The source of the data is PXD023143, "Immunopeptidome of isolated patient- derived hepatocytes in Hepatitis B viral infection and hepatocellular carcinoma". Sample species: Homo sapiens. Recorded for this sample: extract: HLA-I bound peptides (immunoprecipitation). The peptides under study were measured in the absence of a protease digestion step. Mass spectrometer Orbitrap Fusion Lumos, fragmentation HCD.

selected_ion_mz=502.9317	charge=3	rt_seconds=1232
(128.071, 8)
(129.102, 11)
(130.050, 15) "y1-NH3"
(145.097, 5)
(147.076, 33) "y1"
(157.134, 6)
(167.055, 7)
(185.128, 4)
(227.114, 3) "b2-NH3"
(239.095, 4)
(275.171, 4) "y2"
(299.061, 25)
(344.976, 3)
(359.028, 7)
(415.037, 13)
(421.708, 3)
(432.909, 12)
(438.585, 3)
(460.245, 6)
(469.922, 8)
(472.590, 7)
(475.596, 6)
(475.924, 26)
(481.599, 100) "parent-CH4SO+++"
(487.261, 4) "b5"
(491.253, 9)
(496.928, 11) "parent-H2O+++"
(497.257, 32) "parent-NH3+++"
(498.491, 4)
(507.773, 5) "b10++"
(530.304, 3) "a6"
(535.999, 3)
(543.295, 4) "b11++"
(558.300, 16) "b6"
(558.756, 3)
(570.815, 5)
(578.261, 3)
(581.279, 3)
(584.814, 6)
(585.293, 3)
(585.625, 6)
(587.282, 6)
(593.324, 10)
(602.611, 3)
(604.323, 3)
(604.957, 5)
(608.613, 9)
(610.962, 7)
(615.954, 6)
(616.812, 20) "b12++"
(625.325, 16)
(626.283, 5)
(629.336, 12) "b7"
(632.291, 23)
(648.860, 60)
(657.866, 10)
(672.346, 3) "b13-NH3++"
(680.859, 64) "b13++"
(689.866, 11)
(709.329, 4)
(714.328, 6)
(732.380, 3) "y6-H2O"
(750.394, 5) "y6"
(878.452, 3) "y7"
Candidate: SRVGSAAQTRAM(ox)KQ
Confidence in the match: 99%
Other possibilities: none in contention
Modified residues: oxidation on M12; Precursor mass error: +0.0 ppm; Matched intensity: 47%; Backbone bonds with an ion: 8 of 13; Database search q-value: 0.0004; Protein match: ATP synthase F(1) complex subunit alpha, mitochondrial (ATP5F1A, P25705); Position in protein: 415-428; Taxon: Homo sapiens; Precursor neutral mass: 1505.773 Da